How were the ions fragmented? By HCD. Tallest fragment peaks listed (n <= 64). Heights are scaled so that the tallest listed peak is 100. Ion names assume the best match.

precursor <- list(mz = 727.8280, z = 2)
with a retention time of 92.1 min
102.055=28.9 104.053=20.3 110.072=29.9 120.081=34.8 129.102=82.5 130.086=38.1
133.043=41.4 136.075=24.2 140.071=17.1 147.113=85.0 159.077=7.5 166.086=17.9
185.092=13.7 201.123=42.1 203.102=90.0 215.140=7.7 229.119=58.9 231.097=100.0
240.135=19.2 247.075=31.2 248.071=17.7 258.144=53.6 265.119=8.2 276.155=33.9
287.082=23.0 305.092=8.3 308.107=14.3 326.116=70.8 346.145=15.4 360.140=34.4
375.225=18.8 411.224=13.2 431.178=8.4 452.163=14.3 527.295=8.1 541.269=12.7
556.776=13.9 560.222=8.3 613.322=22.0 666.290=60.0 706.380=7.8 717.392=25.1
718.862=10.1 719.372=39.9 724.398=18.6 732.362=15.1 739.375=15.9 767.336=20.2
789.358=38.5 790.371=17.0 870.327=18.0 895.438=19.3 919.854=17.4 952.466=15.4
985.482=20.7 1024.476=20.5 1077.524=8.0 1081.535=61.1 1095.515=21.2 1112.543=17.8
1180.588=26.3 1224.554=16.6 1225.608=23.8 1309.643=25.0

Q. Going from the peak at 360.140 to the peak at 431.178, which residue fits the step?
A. A gap of 71.038 fits alanine (A), residue mass 71.037.

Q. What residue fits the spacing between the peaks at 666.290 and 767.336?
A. Gap of 101.046 observed, consistent with residue mass 101.048 for threonine (T).

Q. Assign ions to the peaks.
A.
231.097 → b2
203.102 → a2
326.116 → y2
666.290 → y6
133.043 → Imm-C(cam)
789.358 → b7
120.081 → Imm-F
360.140 → b3
102.055 → Imm-E
287.082 → internal GSC[Carbamidomethyl]-H2O
1095.515 → y10
985.482 → b9
1024.476 → y9
767.336 → y7
895.438 → y8
166.086 → y1
1224.554 → y11
452.163 → y4-H2O
308.107 → y2-H2O
431.178 → b4
560.222 → b5
305.092 → internal GSC[Carbamidomethyl]

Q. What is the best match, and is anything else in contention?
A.
1. TEEAEKTPVGSC[Carbamidomethyl]F	99%

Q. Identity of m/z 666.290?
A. m/z 666.290 is assigned as y6, that is, the last 6 residues (PVGSCF), charge 1+.

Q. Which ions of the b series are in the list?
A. b2, b3, b4, b5, b7 and b9.

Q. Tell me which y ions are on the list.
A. y1, y2, y6, y7, y8, y9, y10 and y11.